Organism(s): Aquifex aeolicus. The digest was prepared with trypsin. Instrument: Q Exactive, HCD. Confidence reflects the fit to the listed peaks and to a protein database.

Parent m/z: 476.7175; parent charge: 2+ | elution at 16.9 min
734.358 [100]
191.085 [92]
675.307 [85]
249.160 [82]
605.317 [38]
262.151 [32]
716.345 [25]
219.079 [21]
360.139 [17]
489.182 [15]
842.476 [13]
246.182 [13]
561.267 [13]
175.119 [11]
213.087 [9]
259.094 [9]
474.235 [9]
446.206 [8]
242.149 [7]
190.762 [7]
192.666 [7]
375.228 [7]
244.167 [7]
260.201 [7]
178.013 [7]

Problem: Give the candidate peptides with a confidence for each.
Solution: SMETEEVK
Confidence: 0.99

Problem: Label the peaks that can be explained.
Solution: 246.182 y2; 375.228 y3; 605.317 y5; 734.358 y6; 219.079 b2; 716.345 y6-18; 191.085 a2; 259.094 internal-EE; 360.139 internal-ETE; 489.182 internal-ETEE